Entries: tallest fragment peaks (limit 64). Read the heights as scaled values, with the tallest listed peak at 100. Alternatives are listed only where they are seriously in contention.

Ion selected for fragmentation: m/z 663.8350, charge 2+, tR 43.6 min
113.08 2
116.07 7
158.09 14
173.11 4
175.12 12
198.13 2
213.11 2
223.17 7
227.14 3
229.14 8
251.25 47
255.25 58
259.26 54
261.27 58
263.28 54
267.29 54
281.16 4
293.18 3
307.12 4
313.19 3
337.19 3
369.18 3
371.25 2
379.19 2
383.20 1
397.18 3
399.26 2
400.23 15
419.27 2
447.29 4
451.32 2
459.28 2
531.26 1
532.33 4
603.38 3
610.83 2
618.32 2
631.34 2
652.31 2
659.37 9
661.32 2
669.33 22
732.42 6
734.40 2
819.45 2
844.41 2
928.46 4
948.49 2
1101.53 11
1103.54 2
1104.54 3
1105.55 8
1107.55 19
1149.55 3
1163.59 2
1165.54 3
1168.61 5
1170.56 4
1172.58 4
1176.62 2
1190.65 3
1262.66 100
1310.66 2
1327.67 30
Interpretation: [+304.2071]-NLAESEGM[+15.9949]R [90%]
Modified residues: a TMTpro tag on the N-terminus and oxidation on M8
Elemental formula: C47[13C]7H92N14[15N]2O20S
Monoisotopic mass: 1325.6570 Da
Matched intensity: 6%
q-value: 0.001
Protein: Xaa-Pro aminopeptidase 1 (Xpnpep1, A0A8C2MYB7)
Measured neutral mass: 1325.655 Da
Order not fixed by the main ion series: N1-L2, G7-M8
Fragment annotation:
113.08 2 ?
116.07 7 ?
158.09 14 y1-NH3
173.11 4 ?
175.12 12 y1
198.13 2 ?
213.11 2 ?
223.17 7 ?
227.14 3 ?
229.14 8 ?
251.25 47 ?
255.25 58 ?
259.26 54 ?
261.27 58 ?
263.28 54 ?
267.29 54 ?
281.16 4 ?
293.18 3 ?
307.12 4 ?
313.19 3 ?
337.19 3 ?
369.18 3 ?
371.25 2 ?
379.19 2 ?
383.20 1 ?
397.18 3 ?
399.26 2 ?
400.23 15 ?
419.27 2 ?
447.29 4 ?
451.32 2 ?
459.28 2 ?
531.26 1 ?
532.33 4 b2
603.38 3 b3
610.83 2 ?
618.32 2 ?
631.34 2 ?
652.31 2 ?
659.37 9 ?
661.32 2 ?
669.33 22 ?
732.42 6 b4
734.40 2 ?
819.45 2 b5
844.41 2 y8-CH4SO
928.46 4 ?
948.49 2 b6
1101.53 11 ?
1103.54 2 ?
1104.54 3 ?
1105.55 8 ?
1107.55 19 ?
1149.55 3 ?
1163.59 2 ?
1165.54 3 ?
1168.61 5 ?
1170.56 4 ?
1172.58 4 ?
1176.62 2 ?
1190.65 3 ?
1262.66 100 ?
1310.66 2 ?
1327.67 30 ?

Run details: Source species: Cricetulus griseus. Conditions of this sample: run type: fraction series; strain: CHO-K1 GS; material: cells; extract: tryptic peptides, high pH reversed-phase fraction; fraction: fraction 1. The digesting enzyme was trypsin. MS/MS acquired on timsTOF Pro.